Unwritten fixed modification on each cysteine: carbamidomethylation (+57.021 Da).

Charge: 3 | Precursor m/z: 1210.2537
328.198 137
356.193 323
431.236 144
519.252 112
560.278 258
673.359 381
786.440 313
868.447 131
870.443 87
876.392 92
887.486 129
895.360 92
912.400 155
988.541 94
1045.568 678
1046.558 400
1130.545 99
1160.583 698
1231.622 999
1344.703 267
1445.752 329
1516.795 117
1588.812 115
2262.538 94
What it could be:
* GANIYMDFPSVGATQNLMMAATLADGTTIIENAAR (prob. 0.90)
Chemical formula: C155H250N42O52S3 | Monoisotopic mass: 3627.7371 Da | Error: +0.6 ppm | Intensity explained: 84% | Protein match: UDP-N-acetylglucosamine 1-carboxyvinyltransferase 1 (murA1, Q8DT57) | Species: Streptococcus mutans | Order not shown by the fragments: G1-I4, M6-F8, P9-A20, N32-R35
Annotation: y4 = 431.236, y5 = 560.278, y6 = 673.359, y7 = 786.440, y8 = 887.486, y9 = 988.541, y10 = 1045.568, y11 = 1160.583, y12 = 1231.622, y13 = 1344.703, y14 = 1445.752, y15 = 1516.795, b4 = 356.193, b5 = 519.252, b8 = 912.400, b8-NH3 = 895.360, a4 = 328.198

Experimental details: The specimen is from Streptococcus mutans serotype C. Sample conditions: material: cytoplasmic membrane; medium: Terleckyj defined medium; genotype: srtA deletion. Protease for the digest: trypsin. Which instrument? Q Exactive HF.